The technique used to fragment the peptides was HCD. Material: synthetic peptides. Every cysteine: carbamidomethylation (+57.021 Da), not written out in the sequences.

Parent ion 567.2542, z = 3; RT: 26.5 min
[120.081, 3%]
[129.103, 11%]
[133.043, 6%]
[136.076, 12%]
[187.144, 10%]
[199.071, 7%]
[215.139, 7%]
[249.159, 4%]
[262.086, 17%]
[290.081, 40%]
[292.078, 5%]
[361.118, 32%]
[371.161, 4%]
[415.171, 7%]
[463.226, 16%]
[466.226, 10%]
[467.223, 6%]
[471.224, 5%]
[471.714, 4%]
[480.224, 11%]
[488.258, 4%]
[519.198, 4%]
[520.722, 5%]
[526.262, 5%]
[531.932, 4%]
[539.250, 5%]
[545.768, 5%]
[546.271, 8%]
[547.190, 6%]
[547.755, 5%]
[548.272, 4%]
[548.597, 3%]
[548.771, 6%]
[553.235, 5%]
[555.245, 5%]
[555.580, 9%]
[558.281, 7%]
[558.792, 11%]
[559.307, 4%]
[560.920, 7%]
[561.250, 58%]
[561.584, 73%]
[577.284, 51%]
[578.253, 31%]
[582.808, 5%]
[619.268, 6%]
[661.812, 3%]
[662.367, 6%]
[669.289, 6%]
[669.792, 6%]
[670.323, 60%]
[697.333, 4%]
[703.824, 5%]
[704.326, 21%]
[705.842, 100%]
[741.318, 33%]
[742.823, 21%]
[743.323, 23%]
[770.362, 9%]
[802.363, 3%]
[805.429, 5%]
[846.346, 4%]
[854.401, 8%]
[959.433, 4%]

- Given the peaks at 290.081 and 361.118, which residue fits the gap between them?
  The gap comes to 71.037. The residue that fits is alanine (A), residue mass 71.037.

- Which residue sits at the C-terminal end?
  Arginine, R.

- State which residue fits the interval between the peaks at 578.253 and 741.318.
  A difference of 163.065 is observed; it matches tyrosine (Y), residue mass 163.063.

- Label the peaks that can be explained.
  y4 463.23; y5 578.25; y6 741.32; y6++ 371.16; y7 854.40; y9++ 548.77; y10++ 577.28; y11++ 670.32; y12++ 705.84; y13++ 770.36; b2 290.08; b3 361.12; b8 959.43; b8++ 480.22; b10++ 619.27; y11-NH3++ 661.81; y12-NH3++ 697.33; b7-NH3++ 415.17; b8-NH3++ 471.71; a1 133.04; a2 262.09; precursor-H2O+++ 561.25; precursor-NH3+++ 561.58; imm(Y) 136.08

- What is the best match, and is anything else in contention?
  CEAWGNKLYDSSNR
Probability correct: 0.99
Could also be: none

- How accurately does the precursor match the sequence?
  We calculate m/z 567.2546, so the error is -0.7 ppm.

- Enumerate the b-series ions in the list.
  b2, b3, b8 and b10.